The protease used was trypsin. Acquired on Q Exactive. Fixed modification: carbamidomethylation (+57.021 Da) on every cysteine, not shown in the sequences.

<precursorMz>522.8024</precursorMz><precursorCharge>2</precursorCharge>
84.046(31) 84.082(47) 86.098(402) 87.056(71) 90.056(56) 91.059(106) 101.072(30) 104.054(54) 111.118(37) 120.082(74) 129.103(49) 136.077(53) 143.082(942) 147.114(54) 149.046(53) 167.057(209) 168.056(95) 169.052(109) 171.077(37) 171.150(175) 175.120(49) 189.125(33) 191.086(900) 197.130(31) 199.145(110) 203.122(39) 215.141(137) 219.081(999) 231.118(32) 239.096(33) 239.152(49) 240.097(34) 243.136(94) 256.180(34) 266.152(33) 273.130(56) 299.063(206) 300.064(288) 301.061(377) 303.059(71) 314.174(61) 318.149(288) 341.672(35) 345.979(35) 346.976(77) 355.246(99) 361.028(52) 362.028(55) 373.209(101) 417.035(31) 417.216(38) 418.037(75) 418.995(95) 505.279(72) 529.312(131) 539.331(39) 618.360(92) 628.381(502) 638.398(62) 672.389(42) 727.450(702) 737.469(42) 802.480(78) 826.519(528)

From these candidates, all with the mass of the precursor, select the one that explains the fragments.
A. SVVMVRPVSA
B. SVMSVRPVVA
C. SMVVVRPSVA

Answer C: SMVVVRPSVA.

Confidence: 0.99
Ions assigned: y(1) = 90.06; y(2) = 189.13; y(4) = 373.21; y(5) = 529.31; y(6) = 628.38; y(7) = 727.45; y(8) = 826.52; b(2) = 219.08; b(3) = 318.15; b(4) = 417.22; b(6) = 672.39; a(2) = 191.09; internal-VV-CO = 171.15; internal-VV = 199.15; internal-MV-CO = 203.12; internal-MV = 231.12; internal-VR = 256.18; internal-VVR = 355.25; M immonium = 104.05